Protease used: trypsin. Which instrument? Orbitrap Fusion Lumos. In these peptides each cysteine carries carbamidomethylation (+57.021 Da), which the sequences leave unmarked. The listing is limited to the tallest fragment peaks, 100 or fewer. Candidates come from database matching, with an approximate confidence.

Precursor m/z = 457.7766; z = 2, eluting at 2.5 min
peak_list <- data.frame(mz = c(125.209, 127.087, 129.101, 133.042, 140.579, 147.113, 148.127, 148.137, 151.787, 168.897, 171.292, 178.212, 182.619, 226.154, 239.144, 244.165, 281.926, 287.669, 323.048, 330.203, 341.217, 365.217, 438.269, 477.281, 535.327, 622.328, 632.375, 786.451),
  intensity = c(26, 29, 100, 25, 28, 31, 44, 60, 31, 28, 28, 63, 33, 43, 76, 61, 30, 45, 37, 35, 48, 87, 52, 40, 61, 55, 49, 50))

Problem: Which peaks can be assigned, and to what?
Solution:
147.113  y1
244.165  y2
341.217  y3
438.269  y4
535.327  y5
632.375  y6
365.217  y7²⁺
786.451  y8
477.281  b5
239.144  b5²⁺
287.669  b6²⁺
129.101  y1-H2O
226.154  y2-H2O

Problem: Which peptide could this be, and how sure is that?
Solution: KGPPPPPPK (high)